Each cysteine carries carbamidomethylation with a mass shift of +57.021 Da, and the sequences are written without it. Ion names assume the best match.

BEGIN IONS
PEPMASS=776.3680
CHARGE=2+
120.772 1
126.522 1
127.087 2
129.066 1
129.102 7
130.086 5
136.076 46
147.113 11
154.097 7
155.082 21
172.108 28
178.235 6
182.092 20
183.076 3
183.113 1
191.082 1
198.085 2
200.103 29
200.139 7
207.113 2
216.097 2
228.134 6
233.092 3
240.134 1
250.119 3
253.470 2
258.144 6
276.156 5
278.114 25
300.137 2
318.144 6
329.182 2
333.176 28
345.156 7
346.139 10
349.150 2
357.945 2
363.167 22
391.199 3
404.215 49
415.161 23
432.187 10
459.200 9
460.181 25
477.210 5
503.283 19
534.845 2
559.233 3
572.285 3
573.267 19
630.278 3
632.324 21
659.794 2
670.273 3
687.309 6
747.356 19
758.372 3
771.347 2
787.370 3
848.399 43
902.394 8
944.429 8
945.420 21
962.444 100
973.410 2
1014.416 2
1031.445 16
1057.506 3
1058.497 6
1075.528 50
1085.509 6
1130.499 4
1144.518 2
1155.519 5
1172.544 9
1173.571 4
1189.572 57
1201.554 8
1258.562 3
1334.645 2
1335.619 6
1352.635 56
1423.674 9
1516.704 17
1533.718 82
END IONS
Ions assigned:
147.113  y1 +K
276.156  y2 +E
333.176  y3 +G
404.215  y4 +A
503.283  y5 +V
632.324  y6 +E
747.356  y7 +D
848.399  y8 +T
962.444  y9 +N
1075.528  y10 +L
1189.572  y11 +N
1352.635  y12 +Y
1423.674  y13 +A
200.103  b2 +QA
363.167  b3 +Y
477.210  b4 +N
129.102  y1-H2O
130.086  y1-NH3
258.144  y2-H2O
944.429  y9-H2O
945.420  y9-NH3
1058.497  y10-NH3
1172.544  y11-NH3
1335.619  y12-NH3
182.092  b2-H2O
183.076  b2-NH3
345.156  b3-H2O
346.139  b3-NH3
459.200  b4-H2O
460.181  b4-NH3
572.285  b5-H2O
573.267  b5-NH3
687.309  b6-NH3
787.370  b7-H2O
902.394  b8-H2O
1031.445  b9-H2O
1201.554  b11-H2O
1258.562  b12-H2O
172.108  a2
129.066  AG internal
200.139  NL-CO internal
216.097  NT internal
228.134  NL internal
250.119  YN-CO internal
278.114  YN internal
329.182  LNT internal
349.150  AYN internal
391.199  YNL internal
136.076  imm Y
Putative IDs:
* QAYNLNTDEVAGEK (0.99)
Elemental formula: C65H102N18O26; Calculated monoisotopic mass: 1550.7213 Da; Share of listed intensity explained: 78%; Backbone bonds with an ion: 13 of 13; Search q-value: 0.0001; Organism: Trichoplusia ni; Measured neutral mass: 1550.721 Da; Stretches of unproven order: none

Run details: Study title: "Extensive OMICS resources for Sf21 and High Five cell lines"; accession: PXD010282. Species in the dataset: Spodoptera frugiperda and Trichoplusia ni. Sample details: strain: High Five; material: cells; extract: tryptic peptides, high pH reversed-phase prefractionated; method: MaxQuant Andromeda peak list, HCD FTMS. The digestion used trypsin. These are deconvoluted peaks, so an ion of higher charge, the precursor included, can appear at its 1+ m/z.